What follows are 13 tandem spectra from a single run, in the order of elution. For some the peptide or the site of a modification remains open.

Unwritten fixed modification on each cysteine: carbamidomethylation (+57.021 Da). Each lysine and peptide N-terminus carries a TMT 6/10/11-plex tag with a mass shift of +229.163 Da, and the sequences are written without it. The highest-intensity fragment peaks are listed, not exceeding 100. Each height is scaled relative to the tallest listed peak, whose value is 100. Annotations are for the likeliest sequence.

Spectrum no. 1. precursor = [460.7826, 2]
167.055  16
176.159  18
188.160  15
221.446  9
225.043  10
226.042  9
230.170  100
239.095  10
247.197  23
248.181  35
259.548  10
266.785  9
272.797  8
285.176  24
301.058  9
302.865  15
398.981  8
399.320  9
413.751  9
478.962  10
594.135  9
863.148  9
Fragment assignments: no ion series assigned
ID: none found

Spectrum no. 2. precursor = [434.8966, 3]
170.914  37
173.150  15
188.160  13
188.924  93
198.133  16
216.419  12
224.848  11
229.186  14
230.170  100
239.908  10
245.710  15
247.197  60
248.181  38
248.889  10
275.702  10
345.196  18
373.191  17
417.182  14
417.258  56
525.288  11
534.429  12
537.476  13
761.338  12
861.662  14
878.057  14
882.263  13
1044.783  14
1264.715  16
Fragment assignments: no ion series assigned
ID: unidentified

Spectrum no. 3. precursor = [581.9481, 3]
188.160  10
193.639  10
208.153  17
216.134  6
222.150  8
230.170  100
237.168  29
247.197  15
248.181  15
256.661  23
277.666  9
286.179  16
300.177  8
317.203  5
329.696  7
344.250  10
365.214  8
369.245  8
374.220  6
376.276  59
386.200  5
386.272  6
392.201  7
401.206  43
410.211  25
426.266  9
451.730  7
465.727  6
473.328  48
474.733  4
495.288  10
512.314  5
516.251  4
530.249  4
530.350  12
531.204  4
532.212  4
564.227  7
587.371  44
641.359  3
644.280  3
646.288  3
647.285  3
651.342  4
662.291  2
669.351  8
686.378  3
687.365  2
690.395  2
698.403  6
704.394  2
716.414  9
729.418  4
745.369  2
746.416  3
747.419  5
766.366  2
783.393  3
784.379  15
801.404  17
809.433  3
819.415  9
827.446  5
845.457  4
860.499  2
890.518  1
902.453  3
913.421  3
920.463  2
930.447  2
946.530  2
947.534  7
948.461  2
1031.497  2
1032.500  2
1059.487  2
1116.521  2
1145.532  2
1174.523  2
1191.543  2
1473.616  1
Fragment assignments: 376.276 = y1; 473.328 = y2; 237.168 = y2++; 530.350 = y3; 587.371 = y4; 716.414 = y5; 845.457 = y6; 386.272 = b1; 193.639 = b1++; 222.150 = b2++; 698.403 = y5-H2O; 827.446 = y6-H2O; 426.266 = b2-NH3; 512.314 = b3-H3PO4; 256.661 = b3-H3PO4++; 300.177 = b4-H3PO4++; 686.378 = b5-H3PO4; 801.404 = b6-H3PO4; 401.206 = b6-H3PO4++; 930.447 = b7-H3PO4; 465.727 = b7-H3PO4++; 1059.487 = b8-H3PO4; 530.249 = b8-H3PO4++; 1116.521 = b9-H3PO4; 230.170 = intact tag
ID: RGS[Phospho]SSDEEGGPK, probability 0.95
Precursor error: -1.0 ppm
Explained intensity: 59%
Backbone bonds with an ion: 8 of 11
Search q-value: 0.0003

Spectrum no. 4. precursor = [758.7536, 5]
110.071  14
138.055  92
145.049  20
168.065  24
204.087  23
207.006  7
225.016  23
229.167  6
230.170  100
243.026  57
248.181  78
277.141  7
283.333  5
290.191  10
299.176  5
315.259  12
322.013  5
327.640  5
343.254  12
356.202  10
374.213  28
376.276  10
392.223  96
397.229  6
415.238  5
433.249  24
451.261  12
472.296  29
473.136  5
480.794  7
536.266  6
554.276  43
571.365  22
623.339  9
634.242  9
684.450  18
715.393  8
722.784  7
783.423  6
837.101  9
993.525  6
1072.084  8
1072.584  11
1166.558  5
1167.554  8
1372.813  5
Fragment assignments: no ion series assigned
ID: not identified

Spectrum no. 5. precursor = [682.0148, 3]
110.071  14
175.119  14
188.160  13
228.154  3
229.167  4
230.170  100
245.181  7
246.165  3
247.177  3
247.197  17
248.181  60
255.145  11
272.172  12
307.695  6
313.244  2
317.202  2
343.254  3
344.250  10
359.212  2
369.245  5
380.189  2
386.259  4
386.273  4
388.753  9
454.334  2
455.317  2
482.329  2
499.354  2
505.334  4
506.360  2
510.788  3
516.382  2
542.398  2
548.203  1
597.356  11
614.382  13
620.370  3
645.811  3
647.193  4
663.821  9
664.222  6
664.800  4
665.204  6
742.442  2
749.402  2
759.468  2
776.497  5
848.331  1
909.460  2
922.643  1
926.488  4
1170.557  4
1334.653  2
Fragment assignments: 175.119 = y1; 776.497 = y4; 388.753 = y4++; 510.788 = y6++; 386.273 = b1; 614.382 = b3; 307.695 = b3++; 759.468 = y4-NH3; 597.356 = b3-NH3; 926.488 = b6-H3PO4; 1170.557 = b8-H3PO4; 230.170 = intact tag
ID: REVENS[Phospho]EDPKFR, probability 0.60 / anything else, probability 0.40

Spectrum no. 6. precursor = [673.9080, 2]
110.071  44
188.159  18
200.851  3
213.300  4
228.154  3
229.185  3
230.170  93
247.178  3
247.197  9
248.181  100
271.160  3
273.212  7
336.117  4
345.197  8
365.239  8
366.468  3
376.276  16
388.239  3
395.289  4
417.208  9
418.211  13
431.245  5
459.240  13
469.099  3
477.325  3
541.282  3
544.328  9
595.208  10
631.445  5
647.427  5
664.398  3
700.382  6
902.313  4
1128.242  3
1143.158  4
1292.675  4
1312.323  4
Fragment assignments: no ion series assigned
ID: no confident match

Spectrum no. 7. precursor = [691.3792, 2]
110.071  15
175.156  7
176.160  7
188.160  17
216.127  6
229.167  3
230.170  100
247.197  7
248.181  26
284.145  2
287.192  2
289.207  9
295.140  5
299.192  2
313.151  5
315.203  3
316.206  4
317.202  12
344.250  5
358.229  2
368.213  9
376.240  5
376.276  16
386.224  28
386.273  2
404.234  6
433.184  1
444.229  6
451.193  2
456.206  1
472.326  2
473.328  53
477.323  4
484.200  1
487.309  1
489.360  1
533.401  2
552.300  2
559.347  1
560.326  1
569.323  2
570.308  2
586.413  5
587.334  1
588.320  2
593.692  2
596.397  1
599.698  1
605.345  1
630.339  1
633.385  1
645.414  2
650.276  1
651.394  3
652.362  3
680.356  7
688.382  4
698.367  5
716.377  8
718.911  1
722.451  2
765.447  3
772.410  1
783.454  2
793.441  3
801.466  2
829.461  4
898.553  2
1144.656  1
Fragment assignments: no ion series assigned
ID: unidentified

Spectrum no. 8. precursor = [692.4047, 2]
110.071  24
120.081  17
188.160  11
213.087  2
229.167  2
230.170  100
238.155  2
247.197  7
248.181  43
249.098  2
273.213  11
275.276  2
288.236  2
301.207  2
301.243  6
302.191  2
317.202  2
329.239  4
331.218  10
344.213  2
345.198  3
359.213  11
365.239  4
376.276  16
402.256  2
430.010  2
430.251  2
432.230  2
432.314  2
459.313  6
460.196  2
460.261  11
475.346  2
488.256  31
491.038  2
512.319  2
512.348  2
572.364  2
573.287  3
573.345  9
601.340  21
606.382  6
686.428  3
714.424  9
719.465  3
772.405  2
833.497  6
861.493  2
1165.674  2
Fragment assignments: 376.276 = y1; 359.213 = b1; 488.256 = b2; 601.340 = b3; 714.424 = b4; 861.493 = b5; 459.313 = y2-CH4SO; 606.382 = y3-CH4SO; 719.465 = y4-CH4SO; 331.218 = a1; 460.261 = a2; 573.345 = a3; 686.428 = a4; 833.497 = a5; 120.081 = imm F; 230.170 = intact tag
ID: EELLFM[Oxidation]K, probability 0.80 / anything else, probability 0.20

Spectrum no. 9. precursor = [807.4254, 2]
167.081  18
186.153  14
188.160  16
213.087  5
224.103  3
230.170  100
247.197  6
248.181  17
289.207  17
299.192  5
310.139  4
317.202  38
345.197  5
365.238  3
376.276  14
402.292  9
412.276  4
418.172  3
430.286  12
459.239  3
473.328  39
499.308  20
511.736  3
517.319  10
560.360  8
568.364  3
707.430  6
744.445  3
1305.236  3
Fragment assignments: no ion series assigned
ID: none found

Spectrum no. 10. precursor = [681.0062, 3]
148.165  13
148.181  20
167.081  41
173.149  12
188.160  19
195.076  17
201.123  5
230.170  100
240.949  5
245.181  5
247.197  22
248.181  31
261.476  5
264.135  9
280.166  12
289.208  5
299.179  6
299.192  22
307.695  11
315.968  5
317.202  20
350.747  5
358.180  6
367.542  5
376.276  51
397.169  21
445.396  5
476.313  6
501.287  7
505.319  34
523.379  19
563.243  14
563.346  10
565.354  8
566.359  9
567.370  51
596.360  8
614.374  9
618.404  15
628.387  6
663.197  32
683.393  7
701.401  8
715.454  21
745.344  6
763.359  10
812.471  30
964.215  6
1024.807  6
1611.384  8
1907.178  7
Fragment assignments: 376.276 = y1; 505.319 = y2; 618.404 = y3; 715.454 = y4; 317.202 = b1; 501.287 = b3; 614.374 = b4; 701.401 = b5; 596.360 = b4-H2O; 683.393 = b5-H2O; 289.208 = a1; 230.170 = intact tag
ID: SPSLSPS[Phospho]PPS[Phospho]PLEK, probability 0.65 / SPSLS[Phospho]PS[Phospho]PPSPLEK, probability 0.15 / SPSLS[Phospho]PSPPS[Phospho]PLEK, probability 0.15

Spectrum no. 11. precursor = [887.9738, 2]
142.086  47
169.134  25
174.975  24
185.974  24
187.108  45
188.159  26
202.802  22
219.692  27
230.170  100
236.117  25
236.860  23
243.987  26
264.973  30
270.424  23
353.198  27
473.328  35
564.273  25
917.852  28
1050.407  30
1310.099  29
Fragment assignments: no ion series assigned
ID: not identified

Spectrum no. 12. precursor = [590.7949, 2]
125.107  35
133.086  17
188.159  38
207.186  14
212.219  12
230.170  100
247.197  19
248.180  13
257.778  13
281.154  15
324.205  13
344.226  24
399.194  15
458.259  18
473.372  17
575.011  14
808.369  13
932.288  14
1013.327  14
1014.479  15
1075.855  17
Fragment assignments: no ion series assigned
ID: no peptide assigned

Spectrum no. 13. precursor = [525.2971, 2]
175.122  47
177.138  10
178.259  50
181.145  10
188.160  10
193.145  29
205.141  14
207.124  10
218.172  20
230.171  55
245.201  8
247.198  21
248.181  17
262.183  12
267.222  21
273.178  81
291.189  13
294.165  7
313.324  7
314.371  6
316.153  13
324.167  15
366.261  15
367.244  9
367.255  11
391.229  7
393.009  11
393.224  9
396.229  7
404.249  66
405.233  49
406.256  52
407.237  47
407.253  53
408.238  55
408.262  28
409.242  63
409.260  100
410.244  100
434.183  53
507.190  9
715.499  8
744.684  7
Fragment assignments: no ion series assigned
ID: no peptide assigned

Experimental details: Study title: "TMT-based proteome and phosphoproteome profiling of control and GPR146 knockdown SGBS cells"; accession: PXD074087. The sample analysed here came from Homo sapiens. Urea lysis, TCEP/chloroacetamide, Lys-C/trypsin digestion, HLB desalting; TiO2 phosphopeptide enrichment; TMT6plex labelling, pooling, high-pH RP fractionation; nLC1000 with 50 cm EasySpray C18, 70 min gradient, Orbitrap Fusion Lumos DDA positive mode, HCD. Recorded for this sample: strain: SGBS; material: preadipocyte cells; extract: TiO2-enriched phosphopeptides; multiplexed conditions: control and GPR146 knockdown, 3 replicates each. Digestion: trypsin. How were the spectra acquired? On Orbitrap Fusion Lumos, using HCD.